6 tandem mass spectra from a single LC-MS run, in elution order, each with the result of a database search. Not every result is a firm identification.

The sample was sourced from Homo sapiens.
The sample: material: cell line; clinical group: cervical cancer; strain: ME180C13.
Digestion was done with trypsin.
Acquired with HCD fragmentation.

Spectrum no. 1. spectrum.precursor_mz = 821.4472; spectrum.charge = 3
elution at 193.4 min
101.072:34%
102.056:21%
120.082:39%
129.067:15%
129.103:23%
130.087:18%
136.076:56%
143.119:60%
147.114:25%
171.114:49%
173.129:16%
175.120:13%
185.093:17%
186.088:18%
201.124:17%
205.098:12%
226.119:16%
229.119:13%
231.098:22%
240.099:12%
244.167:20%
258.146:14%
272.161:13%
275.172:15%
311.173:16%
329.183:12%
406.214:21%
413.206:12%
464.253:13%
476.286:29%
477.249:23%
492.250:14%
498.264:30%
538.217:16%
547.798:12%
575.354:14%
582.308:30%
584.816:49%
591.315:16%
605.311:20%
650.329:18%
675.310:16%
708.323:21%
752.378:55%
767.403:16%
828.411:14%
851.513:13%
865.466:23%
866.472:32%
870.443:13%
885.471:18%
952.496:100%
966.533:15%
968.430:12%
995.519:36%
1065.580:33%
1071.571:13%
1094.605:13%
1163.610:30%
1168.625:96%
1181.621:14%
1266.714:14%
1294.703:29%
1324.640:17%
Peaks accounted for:
  952.496 b18-NH3++
  1168.625 y11
  584.816 y11++
  995.519 b9
  101.072 imm Q
  866.472 b8
  1163.610 b11-H2O
  498.264 b9++
  582.308 b11-H2O++
  1294.703 b12
  147.114 y1
  129.103 y1-H2O
  102.056 imm E
  244.167 y2
  885.471 y8
  130.087 y1-NH3
  201.124 internal SL
  185.093 internal PS
  173.129 internal SL-CO
  591.315 b11++
  767.403 b7
  966.533 y9-H2O
  1266.714 a12
  1181.621 b11
  1071.571 y10
  229.119 internal EV
  272.161 a3
  413.206 internal PSVE
  547.798 b10++
  329.183 y6++
ID: AEVRVPDVEVSLPSVEVDVQAPK (prob. 0.98)
Mods: none
Monoisotopic mass: 2461.3064 Da
Error: +5.4 ppm
Protein's organism: Homo sapiens
Neutral mass: 2461.320 Da
Order not fixed by the main ion series: A1-D7, S14-V15, E16-V17, D18-A21

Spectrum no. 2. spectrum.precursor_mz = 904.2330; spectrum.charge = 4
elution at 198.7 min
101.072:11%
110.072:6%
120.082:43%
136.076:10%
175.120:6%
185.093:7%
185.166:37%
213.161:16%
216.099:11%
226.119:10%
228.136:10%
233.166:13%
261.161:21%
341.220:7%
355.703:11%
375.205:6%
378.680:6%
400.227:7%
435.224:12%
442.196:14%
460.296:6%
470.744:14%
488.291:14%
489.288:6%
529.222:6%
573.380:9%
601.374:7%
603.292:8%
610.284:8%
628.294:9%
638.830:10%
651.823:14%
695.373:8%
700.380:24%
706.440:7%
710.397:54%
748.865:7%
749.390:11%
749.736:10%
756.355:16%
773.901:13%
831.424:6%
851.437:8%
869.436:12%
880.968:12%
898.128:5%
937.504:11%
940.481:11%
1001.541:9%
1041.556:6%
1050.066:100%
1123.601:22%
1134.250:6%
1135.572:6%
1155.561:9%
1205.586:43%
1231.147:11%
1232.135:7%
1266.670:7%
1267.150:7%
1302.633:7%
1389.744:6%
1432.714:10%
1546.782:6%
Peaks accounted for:
  1050.066 y21++
  710.397 y7
  120.082 imm F
  185.166 a2
  700.380 y21+++
  1123.601 y22++
  261.161 internal FI
  213.161 b2
  442.196 internal PSQE
  233.166 internal FI-CO
  773.901 y15++
  880.968 y17++
  216.099 internal SQ
  101.072 imm Q
  1231.147 y24++
  355.703 y7++
  937.504 y18++
  226.119 internal PQ
  228.136 internal VQ
  628.294 internal PSQESV
  1001.541 y20++
  185.093 internal PS
  341.220 internal VQL
  1266.670 y25++
  1134.250 y33+++
  1546.782 y15
  1041.556 y21-NH3++
  110.072 imm H
  175.120 y1
ID: VIPSQESVQLASQFPGAITLTHSGGHFIPAAAPQR picked at isotope +1 (prob. 0.70); or VIPSQESVQ(deam)LASQFPGAITLTHSGGHFIPAAAPQR (prob. 0.10); or VIPSQ(deam)ESVQLASQFPGAITLTHSGGHFIPAAAPQR (prob. 0.10)
Protein's organism: Homo sapiens
Neutral mass: 3612.903 Da (M+1 peak)

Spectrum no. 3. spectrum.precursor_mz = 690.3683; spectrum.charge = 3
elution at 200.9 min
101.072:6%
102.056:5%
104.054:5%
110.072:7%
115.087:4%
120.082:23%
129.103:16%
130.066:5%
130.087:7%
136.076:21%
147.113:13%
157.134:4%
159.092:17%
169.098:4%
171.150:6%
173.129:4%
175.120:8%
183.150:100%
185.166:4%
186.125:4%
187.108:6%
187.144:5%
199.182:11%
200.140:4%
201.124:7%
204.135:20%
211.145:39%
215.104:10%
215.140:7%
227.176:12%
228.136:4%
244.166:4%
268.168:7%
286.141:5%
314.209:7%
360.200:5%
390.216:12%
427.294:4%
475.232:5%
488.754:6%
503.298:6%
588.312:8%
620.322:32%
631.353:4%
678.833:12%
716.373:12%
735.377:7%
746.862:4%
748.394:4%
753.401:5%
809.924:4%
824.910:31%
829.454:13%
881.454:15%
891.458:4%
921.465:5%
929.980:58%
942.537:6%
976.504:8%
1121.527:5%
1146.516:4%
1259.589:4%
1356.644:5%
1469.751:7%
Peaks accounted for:
  183.150 a2
  929.980 y16++
  211.145 b2
  620.322 y16+++
  824.910 y14++
  120.082 imm F
  204.135 y2
  159.092 imm W
  129.103 y1-H2O
  881.454 y15++
  147.113 y1
  390.216 y3
  130.087 y1-NH3
  268.168 internal PLG
  187.108 y2-NH3
  503.298 y4
  286.141 internal GVE
  921.465 y16-NH3++
  102.056 imm E
  746.862 y12++
  186.125 y2-H2O
ID: PLPLGVENDRVFNDLWGK (prob. 0.90)
Mods: none
Monoisotopic mass: 2068.0742 Da
Error: +4.3 ppm
Protein's organism: Homo sapiens
Neutral mass: 2068.083 Da
Order not fixed by the main ion series: P1-L2, G5-V6, E7-D14

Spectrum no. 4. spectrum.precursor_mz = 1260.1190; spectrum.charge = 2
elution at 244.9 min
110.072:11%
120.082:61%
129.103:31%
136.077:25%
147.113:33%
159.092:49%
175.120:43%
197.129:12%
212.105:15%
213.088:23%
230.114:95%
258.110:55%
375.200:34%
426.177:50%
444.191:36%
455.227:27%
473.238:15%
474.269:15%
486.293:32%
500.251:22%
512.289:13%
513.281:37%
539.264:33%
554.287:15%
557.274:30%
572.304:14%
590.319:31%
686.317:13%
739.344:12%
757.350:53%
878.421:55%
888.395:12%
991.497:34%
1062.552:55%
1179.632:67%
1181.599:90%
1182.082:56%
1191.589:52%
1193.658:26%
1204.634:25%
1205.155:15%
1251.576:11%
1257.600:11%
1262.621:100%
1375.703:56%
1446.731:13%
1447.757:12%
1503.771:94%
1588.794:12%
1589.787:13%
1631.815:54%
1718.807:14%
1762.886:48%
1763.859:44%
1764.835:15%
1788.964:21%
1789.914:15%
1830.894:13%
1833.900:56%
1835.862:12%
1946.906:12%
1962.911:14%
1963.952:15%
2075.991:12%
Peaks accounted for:
  1262.621 y12
  230.114 a2
  1503.771 y15
  1833.900 y18
  1375.703 y13
  258.110 b2
  878.421 y8
  1062.552 y10
  1631.815 y16
  757.350 b6
  1191.589 y11
  426.177 b3-H2O
  159.092 imm W
  1762.886 y17
  175.120 y1
  444.191 b3
  375.200 y3
  991.497 y9
  539.264 b4-H2O
  557.274 b4
  500.251 internal WLEA
  474.269 y4
  1962.911 y19
  686.317 b5
  1446.731 y14
  2075.991 y20
  739.344 b6-H2O
  888.395 b7
  1257.600 b11
  1251.576 prec-NH3++
ID: EQWLEAMQGAIAEALSTSEVAER (prob. 0.99)
Mods: none
Monoisotopic mass: 2518.2010 Da
Error: +8.9 ppm
Protein's organism: Homo sapiens
Neutral mass: 2518.223 Da
Order not fixed by the main ion series: E1-Q2, S16-E19, A21-E22

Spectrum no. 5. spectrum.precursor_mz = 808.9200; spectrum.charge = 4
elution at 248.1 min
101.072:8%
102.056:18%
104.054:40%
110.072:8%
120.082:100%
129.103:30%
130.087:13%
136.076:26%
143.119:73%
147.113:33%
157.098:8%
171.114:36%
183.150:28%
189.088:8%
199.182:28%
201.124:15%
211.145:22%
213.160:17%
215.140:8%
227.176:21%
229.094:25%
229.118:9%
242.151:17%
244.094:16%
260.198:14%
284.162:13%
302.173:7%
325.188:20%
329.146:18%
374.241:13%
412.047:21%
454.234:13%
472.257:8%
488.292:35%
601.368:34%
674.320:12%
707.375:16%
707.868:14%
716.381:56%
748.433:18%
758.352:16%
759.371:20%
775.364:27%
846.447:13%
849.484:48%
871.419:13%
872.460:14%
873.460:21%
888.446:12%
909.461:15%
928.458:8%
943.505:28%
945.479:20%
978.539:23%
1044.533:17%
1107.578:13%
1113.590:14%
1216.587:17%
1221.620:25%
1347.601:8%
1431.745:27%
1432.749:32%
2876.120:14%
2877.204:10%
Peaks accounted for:
  120.082 imm F
  143.119 internal IG-CO
  716.381 y12++
  849.484 y7
  104.054 imm M
  171.114 internal IG
  488.292 y4
  601.368 y5
  147.113 y1
  1432.749 y12 isotope
  129.103 y1-H2O
  199.182 internal LL-CO
  943.505 y16++
  183.150 internal PL-CO
  775.364 b7
  1431.745 y12
  229.094 internal NN
  1221.620 y10
  978.539 y8
  211.145 internal PL
  227.176 internal LL
  325.188 internal PLN
  945.479 b9
  102.056 imm E
  329.146 internal GVGD
  748.433 y6
  213.160 internal VL
  1216.587 b12
  1044.533 b10
  758.352 b7-NH3
  707.375 y12-H2O++
  244.094 internal NE
  201.124 internal SL
  707.868 y12-NH3++
  260.198 y2
  374.241 y3
  454.234 internal EPLN
  130.087 y1-NH3
  871.419 b8-NH3
  1107.578 y9
  284.162 b3-H2O
  888.446 b8
  229.118 internal LD
  928.458 b9-NH3
  157.098 internal GV
  189.088 b2
  302.173 b3
ID: TSLLDNMIGVGDMVLLEPLNEETFINNLK (prob. 0.99)
Mods: none
Monoisotopic mass: 3231.6407 Da
Error: +3.1 ppm
Protein's organism: Homo sapiens
Neutral mass: 3231.651 Da
Order not fixed by the main ion series: T1-S2, L4-M7, G11-D12, V14-E17, P18-L19

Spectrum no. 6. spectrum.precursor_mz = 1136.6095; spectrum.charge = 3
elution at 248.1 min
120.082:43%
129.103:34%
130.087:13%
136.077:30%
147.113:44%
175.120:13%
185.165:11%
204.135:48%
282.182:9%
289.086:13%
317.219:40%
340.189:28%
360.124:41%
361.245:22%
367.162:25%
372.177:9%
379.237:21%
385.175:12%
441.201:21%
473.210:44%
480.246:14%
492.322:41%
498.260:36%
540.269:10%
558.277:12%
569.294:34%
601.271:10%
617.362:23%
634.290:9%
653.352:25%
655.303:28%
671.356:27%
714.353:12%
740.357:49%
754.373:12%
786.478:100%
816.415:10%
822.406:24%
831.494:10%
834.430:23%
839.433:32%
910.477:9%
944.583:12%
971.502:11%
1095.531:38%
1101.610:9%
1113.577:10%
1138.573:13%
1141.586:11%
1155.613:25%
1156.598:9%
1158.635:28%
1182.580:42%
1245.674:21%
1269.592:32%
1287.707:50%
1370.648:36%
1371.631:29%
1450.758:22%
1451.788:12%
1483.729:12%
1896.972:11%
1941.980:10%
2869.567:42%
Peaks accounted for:
  1287.707 y25++
  204.135 y2
  147.113 y1
  120.082 imm F
  1182.580 y12
  492.322 internal PPAIL
  317.219 y3
  1095.531 y11
  1370.648 y14
  129.103 y1-H2O
  1269.592 y13
  136.077 imm Y
  340.189 internal PLE
  671.356 b6
  653.352 b6-H2O
  834.430 b7
  617.362 y7
  379.237 internal PPAI
  130.087 y1-NH3
  1483.729 y15
  558.277 b5
  185.165 a2
  816.415 b7-H2O
  540.269 b5-H2O
  282.182 internal PAI
  372.177 internal IEE
ID: VIEESIYPPAILPLEIFITSSGEEYSGGVIGK (prob. 0.90)
Mods: none
Monoisotopic mass: 3406.7800 Da
Error: +7.8 ppm
Protein's organism: Homo sapiens
Neutral mass: 3406.807 Da
Order not fixed by the main ion series: V1-S5, P8-F17, G22-Y25, S26-V29